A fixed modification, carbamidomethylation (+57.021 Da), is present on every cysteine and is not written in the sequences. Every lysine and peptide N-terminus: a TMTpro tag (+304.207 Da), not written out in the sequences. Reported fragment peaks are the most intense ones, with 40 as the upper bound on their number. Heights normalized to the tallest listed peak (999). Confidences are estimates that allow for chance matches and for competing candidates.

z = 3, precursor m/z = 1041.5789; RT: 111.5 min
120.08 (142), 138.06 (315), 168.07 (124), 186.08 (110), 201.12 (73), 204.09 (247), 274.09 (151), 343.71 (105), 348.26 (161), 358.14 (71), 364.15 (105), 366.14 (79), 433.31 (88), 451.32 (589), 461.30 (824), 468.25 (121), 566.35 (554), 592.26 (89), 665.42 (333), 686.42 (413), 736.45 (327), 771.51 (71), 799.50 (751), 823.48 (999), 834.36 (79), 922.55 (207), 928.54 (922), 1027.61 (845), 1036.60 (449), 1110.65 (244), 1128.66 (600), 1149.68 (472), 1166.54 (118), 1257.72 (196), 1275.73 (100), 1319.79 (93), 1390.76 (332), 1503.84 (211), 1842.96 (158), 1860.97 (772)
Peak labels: y1 451.32, y2 566.35, y3 665.42, y4 736.45, y5 823.48, y6 922.55, y7 1036.60, y8 1149.68, y10 1319.79, b2 461.30, b4 686.42, b5 799.50, b6 928.54, b7 1027.61, b8 1128.66, b9 1275.73, b10 1390.76, b11 1503.84, b15 1860.97, b8-H2O 1110.65, b9-H2O 1257.72, b15-H2O 1842.96, a2 433.31, a5 771.51, int. VT 201.12, int. DANG 358.14, int. TFD 364.15, int. PQIE 468.25, Imm-F 120.08
What it could be:
  GVPQIEVTFDIDANGILNVSAVDK (confidence 99%)
Modifications: only the fixed ones
Elemental formula: C127[13C]14H230N30[15N]4O44
Calculated monoisotopic mass: 3121.7156 Da
Mass error: -0.2 ppm
Bonds covered: 19 of 23
Residues the ladder does not order: G1-V2, P3-Q4, D12-N14

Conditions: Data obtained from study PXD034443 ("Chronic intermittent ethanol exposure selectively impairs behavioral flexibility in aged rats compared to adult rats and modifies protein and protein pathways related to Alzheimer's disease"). Sampled organism(s): Rattus norvegicus. Experimental condition: material: hippocampus; time: young adult (8 weeks old at start); tmt mix: ethanol gavage and water gavage rats; fraction: 5. The digestion used trypsin. Mass spectrometer used: Q Exactive HF.